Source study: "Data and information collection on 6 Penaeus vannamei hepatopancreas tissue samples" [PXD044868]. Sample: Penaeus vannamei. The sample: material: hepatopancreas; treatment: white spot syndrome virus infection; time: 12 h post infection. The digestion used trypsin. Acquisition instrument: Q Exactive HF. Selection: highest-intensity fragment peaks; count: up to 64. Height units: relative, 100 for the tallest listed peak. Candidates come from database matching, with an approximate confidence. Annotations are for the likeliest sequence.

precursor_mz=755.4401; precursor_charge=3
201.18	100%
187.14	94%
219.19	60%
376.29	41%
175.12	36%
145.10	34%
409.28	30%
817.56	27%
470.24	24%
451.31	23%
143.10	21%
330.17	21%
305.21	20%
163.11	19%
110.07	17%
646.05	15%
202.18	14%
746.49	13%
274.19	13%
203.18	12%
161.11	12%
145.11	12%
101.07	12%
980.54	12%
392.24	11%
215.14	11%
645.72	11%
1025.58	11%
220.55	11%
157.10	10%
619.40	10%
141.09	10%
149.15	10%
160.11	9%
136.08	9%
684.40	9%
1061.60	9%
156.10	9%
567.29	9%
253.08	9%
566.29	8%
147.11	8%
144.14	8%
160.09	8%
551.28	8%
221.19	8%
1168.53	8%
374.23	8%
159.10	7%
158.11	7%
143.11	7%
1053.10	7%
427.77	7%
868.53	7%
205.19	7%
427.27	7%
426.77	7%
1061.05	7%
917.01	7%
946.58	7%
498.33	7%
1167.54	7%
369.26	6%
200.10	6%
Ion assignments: imm Q (101.07), y1 (175.12), a2 (187.14), b2 (215.14), whole tag (305.21), b3 (330.17), y4++ (409.28), y11+++ (645.72), y11+++ isotope (646.05), y7++ (746.49), y4 (817.56), y9++ (868.53), y12++ (1025.58)
Suggested sequence: TIDAQEDK[iTRAQ8plex]LEPIK[iTRAQ8plex]R
Certainty: 0.70
Neutral mass: 2263.298 Da